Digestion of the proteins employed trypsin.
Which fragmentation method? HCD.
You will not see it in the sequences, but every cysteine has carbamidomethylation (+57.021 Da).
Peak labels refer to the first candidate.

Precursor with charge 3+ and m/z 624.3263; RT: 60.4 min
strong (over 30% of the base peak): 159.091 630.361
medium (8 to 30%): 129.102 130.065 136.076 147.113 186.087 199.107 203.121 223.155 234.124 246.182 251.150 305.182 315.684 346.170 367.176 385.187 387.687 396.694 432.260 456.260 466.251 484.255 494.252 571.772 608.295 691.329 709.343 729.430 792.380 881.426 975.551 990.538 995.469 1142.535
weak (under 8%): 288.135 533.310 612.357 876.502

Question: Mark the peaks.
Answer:
147.113,y1 +K
246.182,y2 +V
432.260,y3 +W
533.310,y4 +T
630.361,y5 +P
315.684,y5 2+
729.430,y6 +V
876.502,y7 +F
990.538,y8 +N
251.150,b2 +HL
494.252,b4 +GW
608.295,b5 +N
709.343,b6 +T
881.426,b8 +TA
995.469,b9 +N
1142.535,b10 +F
571.772,b10 2+
129.102,y1-H2O
691.329,b6-H2O
346.170,b6-H2O 2+
792.380,b7-H2O
396.694,b7-H2O 2+
223.155,a2
186.087,int(AN)
199.107,int(PT)
288.135,int(TW)
367.176,int(PTW-H2O)
385.187,int(PTW)
484.255,int(VPTW)
159.091,imm(W)

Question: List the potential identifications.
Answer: {"HLGWNTTANFVPTWVK": "99%"}

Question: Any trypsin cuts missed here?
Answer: Count: 0.

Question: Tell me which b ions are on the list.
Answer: b2, b4, b5, b6, b8, b9 and b10.

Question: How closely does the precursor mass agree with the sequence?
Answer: The m/z calculates to 624.3248, so the error is +2.4 ppm.

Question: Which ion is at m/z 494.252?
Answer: Identity of m/z 494.252: b4 - the first 4 residues (HLGW), charge 1+.